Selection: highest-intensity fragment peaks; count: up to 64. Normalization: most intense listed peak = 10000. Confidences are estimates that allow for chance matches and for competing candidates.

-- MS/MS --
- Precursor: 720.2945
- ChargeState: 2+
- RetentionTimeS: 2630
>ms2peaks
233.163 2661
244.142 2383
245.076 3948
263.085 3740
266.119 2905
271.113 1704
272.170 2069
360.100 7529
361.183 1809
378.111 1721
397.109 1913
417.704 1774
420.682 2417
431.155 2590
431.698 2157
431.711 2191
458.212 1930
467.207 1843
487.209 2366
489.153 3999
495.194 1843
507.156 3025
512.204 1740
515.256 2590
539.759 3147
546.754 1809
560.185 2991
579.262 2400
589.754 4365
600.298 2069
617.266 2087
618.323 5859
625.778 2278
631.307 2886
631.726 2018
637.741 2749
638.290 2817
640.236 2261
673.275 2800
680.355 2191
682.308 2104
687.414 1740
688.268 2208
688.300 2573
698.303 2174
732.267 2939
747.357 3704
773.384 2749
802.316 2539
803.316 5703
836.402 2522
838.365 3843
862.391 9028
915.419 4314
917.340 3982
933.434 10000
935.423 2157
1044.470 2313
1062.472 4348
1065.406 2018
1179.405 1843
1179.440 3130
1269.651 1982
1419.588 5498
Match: FLNKDEDAEDDE
P(correct): 0.99
Mods: none
Formula: C59H86N14O28
Error: +0.6 ppm
Explained intensity: 42%
Bond coverage: 8 of 11
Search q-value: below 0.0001
Taxon: Schizosaccharomyces pombe
Precursor neutral mass: 1438.574 Da
Order not fixed by the main ion series: F1-L2, K4-D5, D11-E12
Peak annotations: 233.163 (a2) | 245.076 (y2-H2O) | 263.085 (y2) | 360.100 (y3-H2O) | 378.111 (y3) | 431.698 (b7²⁺) | 458.212 (b8-H2O²⁺) | 487.209 (int(NKDE)) | 489.153 (y4-H2O) | 507.156 (y4) | 560.185 (y5-H2O) | 618.323 (b5) | 747.357 (b6) | 862.391 (b7) | 915.419 (b8-H2O) | 933.434 (b8) | 1044.470 (b9-H2O) | 1062.472 (b9) | 1065.406 (y9) | 1179.440 (y10)

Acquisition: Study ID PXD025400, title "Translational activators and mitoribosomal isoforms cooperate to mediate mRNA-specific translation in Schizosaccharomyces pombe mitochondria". Organism of origin: Schizosaccharomyces pombe 927. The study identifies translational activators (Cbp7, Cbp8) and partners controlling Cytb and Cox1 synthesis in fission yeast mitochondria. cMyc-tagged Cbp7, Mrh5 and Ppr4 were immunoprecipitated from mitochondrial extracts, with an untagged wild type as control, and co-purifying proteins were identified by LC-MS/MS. Sample conditions: material: mitochondria; extract: anti-cMyc immunoprecipitate. The proteins underwent trypsin digestion. The data come from timsTOF Pro.